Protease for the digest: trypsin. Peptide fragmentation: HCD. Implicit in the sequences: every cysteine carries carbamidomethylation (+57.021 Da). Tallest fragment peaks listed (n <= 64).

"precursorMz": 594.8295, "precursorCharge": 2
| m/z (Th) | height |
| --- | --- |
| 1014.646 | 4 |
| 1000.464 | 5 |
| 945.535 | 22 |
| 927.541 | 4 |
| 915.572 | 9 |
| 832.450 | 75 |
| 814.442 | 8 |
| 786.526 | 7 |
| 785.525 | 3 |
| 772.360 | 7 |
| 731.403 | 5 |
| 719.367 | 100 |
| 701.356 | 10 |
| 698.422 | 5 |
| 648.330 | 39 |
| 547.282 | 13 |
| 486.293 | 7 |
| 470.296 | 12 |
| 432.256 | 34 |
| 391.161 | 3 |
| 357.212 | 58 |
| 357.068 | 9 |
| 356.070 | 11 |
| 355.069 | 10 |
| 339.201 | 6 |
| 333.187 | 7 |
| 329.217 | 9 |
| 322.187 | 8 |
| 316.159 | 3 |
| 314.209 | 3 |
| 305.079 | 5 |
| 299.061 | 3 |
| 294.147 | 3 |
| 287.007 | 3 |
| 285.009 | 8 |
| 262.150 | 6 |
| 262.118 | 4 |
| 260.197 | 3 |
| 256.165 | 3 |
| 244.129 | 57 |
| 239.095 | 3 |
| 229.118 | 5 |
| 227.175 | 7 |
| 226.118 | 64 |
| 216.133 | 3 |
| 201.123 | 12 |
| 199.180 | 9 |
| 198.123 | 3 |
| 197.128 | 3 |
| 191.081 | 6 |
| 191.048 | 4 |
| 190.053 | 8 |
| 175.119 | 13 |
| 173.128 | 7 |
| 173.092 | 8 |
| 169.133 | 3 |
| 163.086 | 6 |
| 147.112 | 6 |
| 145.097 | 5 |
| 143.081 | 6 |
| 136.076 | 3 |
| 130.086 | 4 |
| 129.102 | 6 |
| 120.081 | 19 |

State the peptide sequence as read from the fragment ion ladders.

The precursor at m/z 594.8295, charge 2+, has a neutral mass of 1187.644 Da.

For the y series, read from the C-terminus and start from water plus a proton (19.018):
y1 175.119: +156.101 = R
y2 262.150: +87.031 = S
y3 333.187: +71.037 = A
y4 432.256: +99.069 = V
y5 547.282: +115.026 = D
y6 648.330: +101.048 = T
y7 719.367: +71.037 = A
y8 832.450: +113.083 = L/I
y9 945.535: +113.085 = L/I
Spacing between the final y ion and MH+: 243.12 = a gap (could be D + K, or G + W, or R + S, in either order)

b ladder, read from the N-terminal end, beginning with a proton (1.007):
b2 244.129: +243.122 = a gap (could be D + K, or R + S, in either order)
b3 357.212: +113.083 = L/I
b4 470.296: +113.084 = L/I

Putting the steps together: <gap 243.122>LLATDVASR. This is not a full sequence. Read L as L or I.

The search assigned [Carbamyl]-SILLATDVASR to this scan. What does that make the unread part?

Gap 243.122 -> [Carbamyl]-SI (243.122)
Calculated mass 1187.651 Da; observed 1187.644 Da.

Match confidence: very high
Assignments: 175.119 [y1 +R] | 262.150 [y2 +S] | 333.187 [y3 +A] | 432.256 [y4 +V] | 547.282 [y5 +D] | 648.330 [y6 +T] | 719.367 [y7 +A] | 832.450 [y8 +L] | 945.535 [y9 +L] | 244.129 [b2 +[Carbamyl]-SI] | 357.212 [b3 +L] | 470.296 [b4 +L] | 316.159 [y3-17] | 701.356 [y7-18] | 814.442 [y8-18] | 226.118 [b2-18] | 339.201 [b3-18] | 216.133 [a2] | 329.217 [a3] | 145.097 [int. AT-28] | 173.092 [int. AT] | 199.180 [int. IL-28] | 227.175 [int. IL]